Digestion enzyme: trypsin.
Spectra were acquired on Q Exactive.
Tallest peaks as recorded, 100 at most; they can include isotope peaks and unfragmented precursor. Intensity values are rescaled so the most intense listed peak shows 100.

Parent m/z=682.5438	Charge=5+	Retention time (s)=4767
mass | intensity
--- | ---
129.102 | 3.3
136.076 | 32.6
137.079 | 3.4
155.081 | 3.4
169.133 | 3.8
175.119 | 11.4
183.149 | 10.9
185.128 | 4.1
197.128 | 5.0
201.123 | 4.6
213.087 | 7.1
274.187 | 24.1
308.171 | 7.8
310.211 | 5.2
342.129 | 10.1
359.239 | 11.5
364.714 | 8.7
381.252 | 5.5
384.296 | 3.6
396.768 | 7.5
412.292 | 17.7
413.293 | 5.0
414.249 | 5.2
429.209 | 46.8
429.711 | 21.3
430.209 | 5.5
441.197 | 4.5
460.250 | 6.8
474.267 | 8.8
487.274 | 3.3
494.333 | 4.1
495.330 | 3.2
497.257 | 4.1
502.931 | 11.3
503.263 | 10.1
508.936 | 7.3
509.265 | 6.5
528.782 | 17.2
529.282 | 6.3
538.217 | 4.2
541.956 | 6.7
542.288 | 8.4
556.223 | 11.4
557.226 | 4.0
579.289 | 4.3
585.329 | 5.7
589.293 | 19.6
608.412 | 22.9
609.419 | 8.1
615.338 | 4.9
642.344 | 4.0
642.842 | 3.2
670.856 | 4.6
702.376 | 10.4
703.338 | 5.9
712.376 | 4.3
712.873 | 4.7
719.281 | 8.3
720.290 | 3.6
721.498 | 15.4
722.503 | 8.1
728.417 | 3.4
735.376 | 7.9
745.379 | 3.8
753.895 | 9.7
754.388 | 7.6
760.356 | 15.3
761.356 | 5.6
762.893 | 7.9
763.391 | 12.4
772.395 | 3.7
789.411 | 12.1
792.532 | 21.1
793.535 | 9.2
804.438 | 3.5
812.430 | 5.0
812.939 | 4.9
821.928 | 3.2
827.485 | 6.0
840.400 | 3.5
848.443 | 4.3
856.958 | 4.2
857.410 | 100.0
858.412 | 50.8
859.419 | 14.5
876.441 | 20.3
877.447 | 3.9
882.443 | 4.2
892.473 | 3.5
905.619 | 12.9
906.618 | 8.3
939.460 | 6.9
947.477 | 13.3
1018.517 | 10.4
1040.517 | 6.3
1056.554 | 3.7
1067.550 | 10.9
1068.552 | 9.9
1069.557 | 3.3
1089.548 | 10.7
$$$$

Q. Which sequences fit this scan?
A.
#1 KLGIPVIAILDTNC(cam)DPDEVDYPIPGNDDAIR (prob. 99%)

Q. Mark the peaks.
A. 136.08: imm(Y), 137.08: imm(Y) M+1, 155.08: internal PG, 169.13: internal PV-CO, 175.12: y1, 185.13: internal IA, 197.13: internal PV, 213.09: internal DP, 310.21: internal IPV, 342.13: internal PDE, 359.24: y3, 381.25: internal LGIP, 384.30: a4, 396.77: b8^2, 412.29: b4, 413.29: b4 M+1, 429.21: y8^2, 429.71: y8^2 M+1, 430.21: y8^2 M+2, 441.20: internal PDEV, 474.27: y4, 494.33: internal PVIAI, 556.22: internal PDEVD, 557.23: internal PDEVD M+1, 589.29: y5, 608.41: b6, 609.42: b6 M+1, 703.34: y6, 719.28: internal PDEVDY, 720.29: internal PDEVDY M+1, 721.50: b7, 722.50: b7 M+1, 760.36: y7, 761.36: y7 M+1, 792.53: b8, 793.54: b8 M+1, 812.43: b15^2, 812.94: b15^2 M+1, 857.41: y8, 858.41: y8 M+1, 859.42: y8 M+2, 905.62: b9, 906.62: b9 M+1, 1067.55: y10, 1068.55: y10 M+1, 1069.56: y10 M+2
Probably mixed in: HIHVQLVNDLNGTTVAAASSIEADVR (4+), giving 274.19: y2, 460.25: y4, 487.27: b4, 615.34: b5, 702.38: y6, 728.42: b6, 789.41: y7, 827.49: b7, 876.44: y8, 947.48: y9, 1018.52: y10, 1056.55: b9, 1089.55: y11